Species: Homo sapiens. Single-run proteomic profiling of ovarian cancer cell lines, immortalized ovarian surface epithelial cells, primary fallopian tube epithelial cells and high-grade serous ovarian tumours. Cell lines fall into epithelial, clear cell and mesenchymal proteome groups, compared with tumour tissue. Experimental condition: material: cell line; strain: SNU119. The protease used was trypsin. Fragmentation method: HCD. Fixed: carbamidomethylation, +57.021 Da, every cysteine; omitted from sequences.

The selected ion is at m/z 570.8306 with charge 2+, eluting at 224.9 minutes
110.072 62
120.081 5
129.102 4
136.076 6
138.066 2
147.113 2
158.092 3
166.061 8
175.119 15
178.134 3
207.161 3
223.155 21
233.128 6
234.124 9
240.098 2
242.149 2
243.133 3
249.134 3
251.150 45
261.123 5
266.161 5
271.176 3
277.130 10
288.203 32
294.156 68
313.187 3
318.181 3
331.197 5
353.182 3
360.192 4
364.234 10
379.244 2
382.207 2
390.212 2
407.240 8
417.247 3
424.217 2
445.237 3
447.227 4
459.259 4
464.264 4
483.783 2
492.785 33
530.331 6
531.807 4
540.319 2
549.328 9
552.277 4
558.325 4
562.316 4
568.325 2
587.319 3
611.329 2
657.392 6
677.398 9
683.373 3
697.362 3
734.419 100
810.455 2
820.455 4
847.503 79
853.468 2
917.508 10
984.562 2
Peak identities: 175.119 -> y1 | 288.203 -> y2 | 417.247 -> y3 | 530.331 -> y4 | 677.398 -> y5 | 734.419 -> y6 | 847.503 -> y7 | 984.562 -> y8 | 492.785 -> y8(2+) | 294.156 -> b2 | 407.240 -> b3 | 464.264 -> b4 | 611.329 -> b5 | 158.092 -> y1-17 | 271.176 -> y2-17 | 129.102 -> a1 | 266.161 -> a2 | 379.244 -> a3 | 562.316 -> precursor-17(2+) | 223.155 -> int. HL-28 | 243.133 -> int. IE | 251.150 -> int. HL | 318.181 -> int. LGF | 447.227 -> int. GFIE | 110.072 -> imm. H | 120.081 -> imm. F
First choice: (carb)-LHLGFIEIR, probability 99%
Modified residues: carbamylation on the N-terminus
Chemical formula: C53H85N15O13
Calculated monoisotopic mass: 1139.6451 Da
Explained intensity: 77%
Cleavages seen: 8 of 8
Species: Homo sapiens
Observed mass: 1139.647 Da
Stretches of unproven order: none